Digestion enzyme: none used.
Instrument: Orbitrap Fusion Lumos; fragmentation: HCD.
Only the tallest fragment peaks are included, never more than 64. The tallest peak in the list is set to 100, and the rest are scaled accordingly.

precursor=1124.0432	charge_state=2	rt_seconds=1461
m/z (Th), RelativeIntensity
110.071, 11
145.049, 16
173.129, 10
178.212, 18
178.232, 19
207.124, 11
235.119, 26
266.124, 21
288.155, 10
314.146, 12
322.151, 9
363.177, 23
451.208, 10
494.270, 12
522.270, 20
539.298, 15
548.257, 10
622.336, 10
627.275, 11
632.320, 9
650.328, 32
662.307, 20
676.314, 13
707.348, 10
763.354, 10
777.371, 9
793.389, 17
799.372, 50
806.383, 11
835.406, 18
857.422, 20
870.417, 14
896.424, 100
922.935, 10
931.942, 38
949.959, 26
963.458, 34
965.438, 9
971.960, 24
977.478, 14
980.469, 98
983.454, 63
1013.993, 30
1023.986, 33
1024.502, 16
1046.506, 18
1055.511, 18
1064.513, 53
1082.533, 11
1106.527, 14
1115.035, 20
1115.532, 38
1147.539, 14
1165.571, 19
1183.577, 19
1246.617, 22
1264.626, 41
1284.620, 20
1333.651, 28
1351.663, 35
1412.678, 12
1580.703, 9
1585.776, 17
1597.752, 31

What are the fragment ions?
662.307 = y6, 799.372 = y7 +H, 896.424 = y8 +P, 983.454 = y9 +S, 1082.533 = y10 +V, 1183.577 = y11 +T, 1284.620 = y12 +T, 1412.678 = y13 +Q, 1597.752 = y15 +GQ, 931.942 = y17++ +HQ, 980.469 = y18++ +P, 1023.986 = y19++ +S, 288.155 = b3 +TVS, 522.270 = b5 +PH, 650.328 = b6 +Q, 707.348 = b7 +G, 835.406 = b8 +Q, 963.458 = b9 +Q, 1064.513 = b10 +T, 1165.571 = b11 +T, 1264.626 = b12 +V, 1351.663 = b13 +S, 1585.776 = b15 +PH, 793.389 = b15++, 857.422 = b16++ +Q, 949.959 = b18++ +GQ, 1013.993 = b19++ +Q, 965.438 = y9-H2O, 922.935 = y17-H2O++, 971.960 = y18-NH3++, 632.320 = b6-H2O, 1046.506 = b10-H2O, 1147.539 = b11-H2O, 1246.617 = b12-H2O, 1333.651 = b13-H2O, 1055.511 = b20-H2O++, 173.129 = a2, 494.270 = a5, 622.336 = a6, 1115.035 = prec-H2O++, 1115.532 = prec-NH3++, 207.124 = internal PH-CO, 235.119 = internal PH, 266.124 = internal HQ, 314.146 = internal QGQ, 322.151 = internal SPH, 363.177 = internal PHQ, 451.208 = internal HQGQ, 548.257 = internal PHQGQ, 676.314 = internal PHQGQQ, 110.071 = imm. H

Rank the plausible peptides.
TVSPHQGQQTTVSPHQGQQTT
Reliability: 0.99
Runners-up: none in contention

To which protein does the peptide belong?
D hordein (A0A8I6WKF6, Hordeum vulgare), residues 538 to 558; it is shared, with other genes numbering 2.

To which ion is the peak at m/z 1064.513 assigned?
At m/z 1064.513 the ion is b10, which denotes the first 10 residues (TVSPHQGQQT), charge 1+.